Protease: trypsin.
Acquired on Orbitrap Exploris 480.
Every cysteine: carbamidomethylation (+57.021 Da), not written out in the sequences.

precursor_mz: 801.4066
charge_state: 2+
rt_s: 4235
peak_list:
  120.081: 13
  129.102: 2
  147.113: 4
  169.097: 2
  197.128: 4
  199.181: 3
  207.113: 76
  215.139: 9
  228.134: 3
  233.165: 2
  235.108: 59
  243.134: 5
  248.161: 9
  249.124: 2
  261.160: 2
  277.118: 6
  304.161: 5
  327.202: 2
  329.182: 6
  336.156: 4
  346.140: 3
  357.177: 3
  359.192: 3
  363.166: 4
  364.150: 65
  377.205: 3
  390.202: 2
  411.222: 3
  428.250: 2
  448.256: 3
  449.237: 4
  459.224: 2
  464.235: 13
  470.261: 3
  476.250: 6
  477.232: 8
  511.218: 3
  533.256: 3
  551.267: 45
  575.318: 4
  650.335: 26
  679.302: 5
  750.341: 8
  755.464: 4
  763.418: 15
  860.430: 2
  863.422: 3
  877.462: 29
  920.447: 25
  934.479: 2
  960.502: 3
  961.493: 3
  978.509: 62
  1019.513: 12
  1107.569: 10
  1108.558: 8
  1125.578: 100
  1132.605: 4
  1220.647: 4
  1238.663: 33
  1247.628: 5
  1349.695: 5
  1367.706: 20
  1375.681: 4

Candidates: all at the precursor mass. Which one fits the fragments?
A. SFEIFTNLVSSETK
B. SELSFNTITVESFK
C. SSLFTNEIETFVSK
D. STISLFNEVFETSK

SFEIFTNLVSSETK, listed as A. Ion matches (b and y): 15 for A, 1 for B, 1 for C and 3 for D.

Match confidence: firm
Peak identities: 120.081: imm F | 129.102: y1-18 | 147.113: y1 | 207.113: a2 | 215.139: int EI-28 | 228.134: int NL | 233.165: int IF-28 | 235.108: b2 | 243.134: int EI | 248.161: y2 | 249.124: int FT | 261.160: int IF | 277.118: int FE | 327.202: int NLV | 329.182: int TNL | 336.156: a3 | 346.140: b3-18 | 359.192: y3-18 | 363.166: int FTN | 364.150: b3 | 377.205: y3 | 390.202: int FEI | 428.250: int TNLV | 449.237: a4 | 459.224: b4-18 | 464.235: y4 | 476.250: int IFTN | 477.232: b4 | 533.256: y5-18 | 551.267: y5 | 650.335: y6 | 763.418: y7 | 860.430: y8-17 | 877.462: y8 | 960.502: y9-18 | 978.509: y9 | 1107.569: y10-18 | 1108.558: y10-17 | 1125.578: y10 | 1220.647: y11-18 | 1238.663: y11 | 1349.695: y12-18 | 1367.706: y12
Likely co-fragmented peptide: LLGADLVGIAPYDER/2 at m/z 801.43, with 304.161: y2 | 470.261: b5 | 679.302: y5 | 750.341: y6 | 863.422: y7 | 920.447: y8 | 1019.513: y9 | 1132.605: y10 | 1247.628: y11 | 1375.681: y13